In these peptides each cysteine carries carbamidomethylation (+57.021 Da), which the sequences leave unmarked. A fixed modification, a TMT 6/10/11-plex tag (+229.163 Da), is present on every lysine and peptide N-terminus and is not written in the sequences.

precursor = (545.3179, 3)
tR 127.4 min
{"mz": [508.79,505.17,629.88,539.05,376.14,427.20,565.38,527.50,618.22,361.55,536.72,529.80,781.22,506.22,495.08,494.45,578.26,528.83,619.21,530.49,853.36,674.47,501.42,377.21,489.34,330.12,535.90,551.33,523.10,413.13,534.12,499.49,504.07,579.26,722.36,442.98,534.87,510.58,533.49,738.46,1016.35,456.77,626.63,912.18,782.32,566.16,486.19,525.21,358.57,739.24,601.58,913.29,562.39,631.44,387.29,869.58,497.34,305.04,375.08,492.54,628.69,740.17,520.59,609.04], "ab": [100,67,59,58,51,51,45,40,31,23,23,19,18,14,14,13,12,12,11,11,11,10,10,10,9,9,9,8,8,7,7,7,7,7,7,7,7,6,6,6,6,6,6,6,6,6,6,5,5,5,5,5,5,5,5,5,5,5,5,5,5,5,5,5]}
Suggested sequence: EHLLMYLEK [high]
Elemental formula: C70[13C]8H126N14[15N]2O19S
Matched intensity: 60%
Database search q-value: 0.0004
Observed mass: 1632.932 Da
Residues the ladder does not order: E1-L3
Identified fragments: y1 at 376.14, y2 at 505.17, y3 at 618.22, y4 at 781.22, y5++ at 456.77, b3++ at 305.04, b4 at 722.36, b4++ at 361.55, b5 at 853.36, b5++ at 427.20, b6 at 1016.35, b6++ at 508.79, b7++ at 565.38, b8++ at 629.88, precursor-H2O+++ at 539.05, y1 iso1 at 377.21, y2 iso1 at 506.22, y3 iso1 at 619.21, y4 iso1 at 782.32

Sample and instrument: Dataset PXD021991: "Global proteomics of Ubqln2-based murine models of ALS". The study covers Homo sapiens and Mus musculus. The study asks how loss or mutation of the proteasome shuttle UBQLN2, linked to familial ALS/FTD, changes the proteome of mouse neural tissue. This dataset is one TMT10-plex of hippocampus from Ubqln2 knockout and wild-type littermate male mice. It was split into 12 high-pH reversed-phase fractions, each analysed by SPS-MS3. Sample details: material: hippocampus; tmt channels: Ubqln2 knockout and wild type littermates mixed; method: TMT10-plex SPS-MS3, Orbitrap Fusion; fraction: 9. Protein digestion was performed with trypsin. Method used for fragmentation: CID. Fragment m/z values are accurate only to about 0.5.